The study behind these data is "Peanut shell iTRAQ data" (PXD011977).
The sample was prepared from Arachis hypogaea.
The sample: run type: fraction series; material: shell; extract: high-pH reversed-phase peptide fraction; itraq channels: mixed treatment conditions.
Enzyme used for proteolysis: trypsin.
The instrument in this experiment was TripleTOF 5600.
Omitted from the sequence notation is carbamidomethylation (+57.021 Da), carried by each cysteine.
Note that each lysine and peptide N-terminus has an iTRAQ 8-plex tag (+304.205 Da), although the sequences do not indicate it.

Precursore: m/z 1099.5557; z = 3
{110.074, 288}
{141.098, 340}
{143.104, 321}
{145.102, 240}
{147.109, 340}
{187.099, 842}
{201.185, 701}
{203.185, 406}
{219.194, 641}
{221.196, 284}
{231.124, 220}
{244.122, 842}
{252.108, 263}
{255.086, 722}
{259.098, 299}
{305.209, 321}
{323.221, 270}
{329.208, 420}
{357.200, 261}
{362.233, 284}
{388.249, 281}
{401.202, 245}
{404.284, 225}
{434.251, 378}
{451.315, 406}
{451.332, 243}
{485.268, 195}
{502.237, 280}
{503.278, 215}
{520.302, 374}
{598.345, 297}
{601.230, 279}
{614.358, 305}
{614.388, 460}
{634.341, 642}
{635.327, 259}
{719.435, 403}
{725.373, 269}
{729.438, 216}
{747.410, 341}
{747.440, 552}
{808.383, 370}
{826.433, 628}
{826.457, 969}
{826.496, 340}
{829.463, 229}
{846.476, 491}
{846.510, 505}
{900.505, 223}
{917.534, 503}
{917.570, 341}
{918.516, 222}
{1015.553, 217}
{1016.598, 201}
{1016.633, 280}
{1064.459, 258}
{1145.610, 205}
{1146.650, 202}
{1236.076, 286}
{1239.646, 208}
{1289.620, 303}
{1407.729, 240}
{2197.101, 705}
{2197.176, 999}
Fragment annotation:
- 110.074: immonium H
- 305.209: tag ion
- 451.315: y1
- 503.278: b2-NH3
- 520.302: b2
- 614.388: y2
- 634.341: b3
- 719.435: a4
- 747.440: b4
- 826.457: y4
- 829.463: b5-NH3
- 846.510: b5
- 900.505: b6-NH3
- 917.534: b6
- 1016.598: b7
- 1236.076: b19²⁺
- 1289.620: y8
- 1407.729: b10
Top candidate: TNNIVAVEFDTFTNHGYQDPDYK - 99%
Modified residues: only the fixed ones
Molecular formula: C134[13C]14H218N36[15N]2O47
Calculated mass: 3295.6247 Da
Mass error: +6.2 ppm
Matched intensity: 30%
Cleavages seen: 11 of 22
From protein: Legume lectin domain-containing protein (Ahy_B09g098661, A0A444XRU7)
Location: 152-174
Taxon: Arachis hypogaea
Residues the ladder does not order: T1-N2, E8-D10, T11-H15, G16-D19, P20-D21